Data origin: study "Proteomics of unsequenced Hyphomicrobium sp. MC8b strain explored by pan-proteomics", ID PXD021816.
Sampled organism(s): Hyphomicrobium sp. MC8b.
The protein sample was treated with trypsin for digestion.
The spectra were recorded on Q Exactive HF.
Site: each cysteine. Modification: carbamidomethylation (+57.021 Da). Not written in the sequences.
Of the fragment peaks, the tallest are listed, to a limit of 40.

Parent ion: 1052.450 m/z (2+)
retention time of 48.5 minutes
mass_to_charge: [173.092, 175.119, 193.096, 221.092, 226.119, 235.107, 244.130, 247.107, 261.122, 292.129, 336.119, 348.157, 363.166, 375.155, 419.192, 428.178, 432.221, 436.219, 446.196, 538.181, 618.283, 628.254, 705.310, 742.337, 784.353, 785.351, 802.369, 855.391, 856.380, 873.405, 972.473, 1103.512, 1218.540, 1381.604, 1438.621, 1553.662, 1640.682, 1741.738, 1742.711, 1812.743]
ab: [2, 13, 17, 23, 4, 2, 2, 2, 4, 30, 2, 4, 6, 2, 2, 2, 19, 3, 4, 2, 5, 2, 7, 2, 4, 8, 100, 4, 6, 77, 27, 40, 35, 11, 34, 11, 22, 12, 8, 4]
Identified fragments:
  175.12 y1 +R
  432.22 y4 +GAE
  618.28 y6 +GE
  705.31 y7 +S
  802.37 y8 +P
  873.41 y9 +A
  972.47 y10 +V
  1103.51 y11 +M
  1218.54 y12 +D
  1381.60 y13 +Y
  1438.62 y14 +G
  1553.66 y15 +D
  1640.68 y16 +S
  1741.74 y17 +T
  221.09 b2 +GY
  292.13 b3 +A
  363.17 b4 +A
  784.35 y8-H2O
  855.39 y9-H2O
  856.38 y9-NH3
  193.10 a2
  173.09 int. AT
  226.12 int. AAT-H2O
  235.11 int. YA
  244.13 int. AAT
  336.12 int. DGY
  428.18 int. PSGEG
Peptide candidates:
1) GYAATSDGYDMVAPSGEGAER, 0.99
Modifications: none; Intensity explained: 91%; Protein: 3-oxoacyl-[acyl-carrier-protein] synthase 1 (HYPDE_41623, N0BCP9); Location: 258-278; Stretches of unproven order: G1-Y2, G16-E17, G18-E20